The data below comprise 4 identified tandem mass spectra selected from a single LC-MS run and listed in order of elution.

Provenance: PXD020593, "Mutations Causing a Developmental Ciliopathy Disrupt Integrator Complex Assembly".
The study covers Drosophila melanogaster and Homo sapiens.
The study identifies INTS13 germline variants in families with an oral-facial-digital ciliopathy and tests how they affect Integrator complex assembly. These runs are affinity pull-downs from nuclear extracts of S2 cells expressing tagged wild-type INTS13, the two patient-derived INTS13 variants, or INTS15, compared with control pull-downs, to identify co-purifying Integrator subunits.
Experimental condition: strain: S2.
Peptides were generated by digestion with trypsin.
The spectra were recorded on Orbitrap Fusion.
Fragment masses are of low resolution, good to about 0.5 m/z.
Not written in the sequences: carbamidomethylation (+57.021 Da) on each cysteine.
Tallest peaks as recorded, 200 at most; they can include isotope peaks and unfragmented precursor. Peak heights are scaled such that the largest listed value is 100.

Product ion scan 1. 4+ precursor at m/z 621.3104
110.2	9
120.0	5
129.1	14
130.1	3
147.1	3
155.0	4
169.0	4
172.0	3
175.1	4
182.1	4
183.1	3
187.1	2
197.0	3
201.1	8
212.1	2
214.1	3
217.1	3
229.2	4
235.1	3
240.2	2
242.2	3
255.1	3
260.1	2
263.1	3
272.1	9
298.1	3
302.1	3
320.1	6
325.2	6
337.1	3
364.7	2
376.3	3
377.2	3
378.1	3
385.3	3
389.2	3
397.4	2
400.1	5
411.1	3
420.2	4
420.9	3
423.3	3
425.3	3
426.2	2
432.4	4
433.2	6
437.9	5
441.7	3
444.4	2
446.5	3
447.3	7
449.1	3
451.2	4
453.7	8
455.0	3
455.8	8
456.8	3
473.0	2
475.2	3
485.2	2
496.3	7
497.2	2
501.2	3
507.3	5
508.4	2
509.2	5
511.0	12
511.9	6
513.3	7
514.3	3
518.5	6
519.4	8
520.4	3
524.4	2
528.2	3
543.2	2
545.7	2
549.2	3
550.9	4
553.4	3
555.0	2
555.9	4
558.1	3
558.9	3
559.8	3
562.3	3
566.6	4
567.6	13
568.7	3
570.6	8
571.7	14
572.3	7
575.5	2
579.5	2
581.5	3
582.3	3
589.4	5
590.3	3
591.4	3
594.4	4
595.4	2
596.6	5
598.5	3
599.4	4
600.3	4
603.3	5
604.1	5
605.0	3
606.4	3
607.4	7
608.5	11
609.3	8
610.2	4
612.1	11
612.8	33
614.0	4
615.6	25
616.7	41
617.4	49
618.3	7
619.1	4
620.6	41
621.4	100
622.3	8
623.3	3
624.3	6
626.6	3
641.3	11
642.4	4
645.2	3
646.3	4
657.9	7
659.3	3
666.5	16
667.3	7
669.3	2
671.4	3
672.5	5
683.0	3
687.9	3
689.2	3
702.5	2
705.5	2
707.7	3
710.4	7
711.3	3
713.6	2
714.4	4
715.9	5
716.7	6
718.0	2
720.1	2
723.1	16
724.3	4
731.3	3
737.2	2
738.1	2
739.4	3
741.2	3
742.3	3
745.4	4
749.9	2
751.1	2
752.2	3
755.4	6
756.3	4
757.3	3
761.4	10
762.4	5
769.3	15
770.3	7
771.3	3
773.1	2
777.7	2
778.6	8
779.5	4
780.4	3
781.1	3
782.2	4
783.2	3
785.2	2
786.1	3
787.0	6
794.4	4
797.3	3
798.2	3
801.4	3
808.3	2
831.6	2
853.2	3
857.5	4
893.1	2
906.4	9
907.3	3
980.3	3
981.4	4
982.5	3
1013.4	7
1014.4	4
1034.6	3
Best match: QAHMMSSHQLTPVQHQQLQPR 99%
Peak annotations:
mz,ion
169.0,b(3) 2+
175.1,y(1)
272.1,y(2)
337.1,b(3)
400.1,y(3)
455.8,b(8) 2+
513.3,y(4)
615.6,y(10) 2+
616.7,prec-H2O 4+
641.3,y(5)
642.4,y(5) iso1
666.5,y(11) 2+
723.1,y(12) 2+
769.3,y(6)
770.3,y(6) iso1
773.1,b(7)
787.0,y(13) 2+
906.4,y(7)
907.3,y(7) iso1
1034.6,y(8)

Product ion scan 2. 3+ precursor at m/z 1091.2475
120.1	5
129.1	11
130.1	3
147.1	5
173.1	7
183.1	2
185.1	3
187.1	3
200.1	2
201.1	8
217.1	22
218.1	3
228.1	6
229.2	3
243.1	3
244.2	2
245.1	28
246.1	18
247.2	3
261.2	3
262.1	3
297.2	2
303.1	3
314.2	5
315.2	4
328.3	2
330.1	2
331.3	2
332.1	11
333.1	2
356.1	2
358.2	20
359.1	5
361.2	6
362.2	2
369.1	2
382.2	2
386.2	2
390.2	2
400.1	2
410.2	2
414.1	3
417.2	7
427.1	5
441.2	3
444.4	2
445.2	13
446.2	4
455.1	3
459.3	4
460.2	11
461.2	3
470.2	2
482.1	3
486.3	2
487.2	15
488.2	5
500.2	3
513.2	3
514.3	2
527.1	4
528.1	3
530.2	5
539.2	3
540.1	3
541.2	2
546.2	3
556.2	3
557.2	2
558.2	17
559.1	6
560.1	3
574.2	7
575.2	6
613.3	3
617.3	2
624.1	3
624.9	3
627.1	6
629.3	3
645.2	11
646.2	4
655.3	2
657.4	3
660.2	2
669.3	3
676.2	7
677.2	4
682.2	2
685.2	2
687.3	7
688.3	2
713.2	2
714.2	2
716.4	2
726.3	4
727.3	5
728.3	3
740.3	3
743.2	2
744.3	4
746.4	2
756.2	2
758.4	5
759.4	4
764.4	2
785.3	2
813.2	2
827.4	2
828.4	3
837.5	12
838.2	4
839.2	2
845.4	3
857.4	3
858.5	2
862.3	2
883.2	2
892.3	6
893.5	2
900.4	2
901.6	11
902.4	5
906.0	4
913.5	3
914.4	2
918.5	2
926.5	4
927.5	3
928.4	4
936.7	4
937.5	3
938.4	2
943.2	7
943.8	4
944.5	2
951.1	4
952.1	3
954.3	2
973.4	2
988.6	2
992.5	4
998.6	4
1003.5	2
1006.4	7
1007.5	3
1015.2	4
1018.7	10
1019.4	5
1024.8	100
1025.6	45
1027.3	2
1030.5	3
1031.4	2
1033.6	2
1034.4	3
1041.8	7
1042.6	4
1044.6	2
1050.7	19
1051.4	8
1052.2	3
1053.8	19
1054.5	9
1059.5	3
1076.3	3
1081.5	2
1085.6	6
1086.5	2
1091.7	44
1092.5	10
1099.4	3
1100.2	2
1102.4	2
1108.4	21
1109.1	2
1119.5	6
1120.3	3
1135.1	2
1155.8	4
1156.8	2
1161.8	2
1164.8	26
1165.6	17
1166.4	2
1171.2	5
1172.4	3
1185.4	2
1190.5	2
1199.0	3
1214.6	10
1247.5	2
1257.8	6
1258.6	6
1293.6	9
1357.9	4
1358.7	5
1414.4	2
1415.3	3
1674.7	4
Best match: ISPFLEASVIDAQVKPTLDKLNTDTDVDVK 99%
Peak annotations:
mz,ion
120.1,imm F
129.1,y(1)-H2O
147.1,y(1)
201.1,b(2)
361.2,y(3)
362.2,y(3) iso1
445.2,b(4)
446.2,b(4) iso1
460.2,y(4)
461.2,y(4) iso1
558.2,b(5) or y(5)-NH3
687.3,b(6)
688.3,b(6) iso1
758.4,b(7)
837.5,y(15) 2+
845.4,b(8)
892.3,y(8)
893.5,y(8) iso1
901.6,y(16) 2+
944.5,b(9)
1006.4,y(9)
1007.5,y(9) iso1
1018.7,y(28)-H2O 3+
1024.8,y(28) 3+
1050.7,y(19) 2+
1053.8,y(29) 3+
1108.4,y(20) 2+
1119.5,y(10)
1164.8,y(21) 2+
1214.6,y(22) 2+
1247.5,y(11)
1293.6,y(24) 2+

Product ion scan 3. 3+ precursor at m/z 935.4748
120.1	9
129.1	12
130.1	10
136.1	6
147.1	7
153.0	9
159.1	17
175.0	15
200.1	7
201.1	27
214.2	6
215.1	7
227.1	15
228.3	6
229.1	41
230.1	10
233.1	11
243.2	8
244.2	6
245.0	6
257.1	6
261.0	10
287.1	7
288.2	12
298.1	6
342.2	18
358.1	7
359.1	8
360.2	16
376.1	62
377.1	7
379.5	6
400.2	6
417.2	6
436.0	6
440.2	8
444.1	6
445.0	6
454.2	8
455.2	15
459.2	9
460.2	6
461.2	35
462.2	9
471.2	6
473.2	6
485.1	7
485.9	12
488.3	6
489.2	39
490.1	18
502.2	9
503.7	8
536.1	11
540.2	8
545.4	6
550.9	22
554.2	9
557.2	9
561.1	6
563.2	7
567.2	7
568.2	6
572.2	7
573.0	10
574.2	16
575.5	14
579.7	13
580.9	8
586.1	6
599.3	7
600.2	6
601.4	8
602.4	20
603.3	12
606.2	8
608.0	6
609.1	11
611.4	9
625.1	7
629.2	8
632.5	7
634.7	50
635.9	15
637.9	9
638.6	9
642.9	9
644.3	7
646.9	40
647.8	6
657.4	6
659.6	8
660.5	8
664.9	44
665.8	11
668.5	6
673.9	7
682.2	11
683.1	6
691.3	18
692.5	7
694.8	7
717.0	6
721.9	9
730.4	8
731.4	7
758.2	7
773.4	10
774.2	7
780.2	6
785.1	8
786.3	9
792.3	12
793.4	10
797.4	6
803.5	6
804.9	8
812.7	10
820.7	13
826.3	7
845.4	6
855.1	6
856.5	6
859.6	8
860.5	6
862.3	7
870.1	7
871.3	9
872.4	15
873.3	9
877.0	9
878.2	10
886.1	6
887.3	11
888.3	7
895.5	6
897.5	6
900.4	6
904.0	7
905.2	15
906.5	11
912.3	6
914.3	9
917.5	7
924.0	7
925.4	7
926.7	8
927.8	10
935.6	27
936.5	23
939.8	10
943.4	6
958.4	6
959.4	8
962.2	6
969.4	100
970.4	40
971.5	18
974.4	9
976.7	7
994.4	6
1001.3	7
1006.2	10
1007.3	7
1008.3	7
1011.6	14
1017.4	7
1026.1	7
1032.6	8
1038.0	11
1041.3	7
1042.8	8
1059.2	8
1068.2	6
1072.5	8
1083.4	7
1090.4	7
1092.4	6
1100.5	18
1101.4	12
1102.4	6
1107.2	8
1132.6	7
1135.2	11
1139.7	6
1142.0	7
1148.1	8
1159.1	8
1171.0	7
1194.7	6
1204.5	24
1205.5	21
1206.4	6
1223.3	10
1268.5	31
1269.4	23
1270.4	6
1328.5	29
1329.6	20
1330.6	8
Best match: NDKTFWLTTNAAIPMMPVENIEIR 99%
Peak annotations:
mz,ion
120.1,imm F
159.1,imm W
175.0,y(1)
288.2,y(2)
358.1,b(3)
417.2,y(3)
459.2,b(4)
550.9,y(9) 2+
554.2,b(9) 2+
606.2,b(5)
611.4,b(10) 2+
644.3,y(5)
646.9,b(11) 2+
664.9,y(11) 2+
682.2,b(12) 2+
773.4,y(6)
792.3,b(6) or y(14) 2+
872.4,y(7)
873.3,y(7) iso1
887.3,b(7)-H2O
888.3,b(7)-H2O iso1
969.4,y(8)
970.4,y(8) iso1
1100.5,y(9)
1101.4,y(9) iso1
1204.5,b(10)-NH3
1205.5,b(10)-NH3 iso1
1328.5,y(11)
1329.6,y(11) iso1

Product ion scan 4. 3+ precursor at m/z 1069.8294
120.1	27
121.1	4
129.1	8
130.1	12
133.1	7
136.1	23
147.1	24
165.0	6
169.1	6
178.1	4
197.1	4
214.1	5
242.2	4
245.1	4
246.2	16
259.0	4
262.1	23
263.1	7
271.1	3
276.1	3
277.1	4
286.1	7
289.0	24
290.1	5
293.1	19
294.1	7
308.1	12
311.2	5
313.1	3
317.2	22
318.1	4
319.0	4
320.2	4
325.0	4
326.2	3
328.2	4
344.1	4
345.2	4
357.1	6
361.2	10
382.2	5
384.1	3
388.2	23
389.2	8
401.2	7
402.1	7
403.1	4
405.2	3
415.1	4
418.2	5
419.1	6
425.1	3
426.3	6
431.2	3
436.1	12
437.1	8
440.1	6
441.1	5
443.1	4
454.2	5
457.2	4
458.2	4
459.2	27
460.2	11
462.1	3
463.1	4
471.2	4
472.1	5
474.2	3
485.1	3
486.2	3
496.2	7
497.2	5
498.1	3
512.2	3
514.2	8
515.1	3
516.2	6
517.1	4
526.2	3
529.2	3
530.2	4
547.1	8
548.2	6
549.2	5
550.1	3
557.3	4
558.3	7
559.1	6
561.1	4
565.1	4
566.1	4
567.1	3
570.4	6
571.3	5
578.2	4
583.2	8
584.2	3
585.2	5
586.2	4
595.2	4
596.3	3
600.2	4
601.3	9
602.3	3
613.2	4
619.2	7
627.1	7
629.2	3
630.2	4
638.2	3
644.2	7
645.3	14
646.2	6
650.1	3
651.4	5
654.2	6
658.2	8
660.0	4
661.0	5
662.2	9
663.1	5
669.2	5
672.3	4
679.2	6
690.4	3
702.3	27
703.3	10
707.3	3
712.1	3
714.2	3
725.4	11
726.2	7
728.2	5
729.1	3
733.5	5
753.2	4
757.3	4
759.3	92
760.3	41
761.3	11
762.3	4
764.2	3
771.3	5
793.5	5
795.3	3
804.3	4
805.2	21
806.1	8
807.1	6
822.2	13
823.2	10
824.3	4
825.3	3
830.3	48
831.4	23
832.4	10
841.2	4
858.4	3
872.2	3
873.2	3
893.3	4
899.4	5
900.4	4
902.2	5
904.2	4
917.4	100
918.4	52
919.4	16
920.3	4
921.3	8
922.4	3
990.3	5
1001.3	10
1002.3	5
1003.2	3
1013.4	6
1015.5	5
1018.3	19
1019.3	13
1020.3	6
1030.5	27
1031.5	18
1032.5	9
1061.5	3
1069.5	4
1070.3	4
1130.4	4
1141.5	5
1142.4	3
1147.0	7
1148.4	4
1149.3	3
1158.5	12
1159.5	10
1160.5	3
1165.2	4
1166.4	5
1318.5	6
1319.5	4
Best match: FNVGEDCPVFDGLYEFCQLSAGGSVAAAVK 99%
Peak annotations:
mz,ion
120.1,imm F
130.1,y(1)-NH3
136.1,imm Y
147.1,y(1)
246.2,y(2)
262.1,b(2)
317.2,y(3)
361.2,b(3)
388.2,y(4)
389.2,y(4) iso1
418.2,b(4)
459.2,y(5)
460.2,y(5) iso1
547.1,b(5)
558.3,y(6)
645.3,y(7)
646.2,y(7) iso1
662.2,b(6)
663.1,b(6) iso1
702.3,y(8)
703.3,y(8) iso1
759.3,y(9)
760.3,y(9) iso1
805.2,b(7)-NH3
806.1,b(7)-NH3 iso1
822.2,b(7)
830.3,y(10)
831.4,y(10) iso1
917.4,y(11)
918.4,y(11) iso1
1001.3,b(9)-NH3
1002.3,b(9)-NH3 iso1
1018.3,b(9)
1019.3,b(9) iso1
1030.5,y(12)
1031.5,y(12) iso1
1158.5,y(13)
1159.5,y(13) iso1
1318.5,y(14)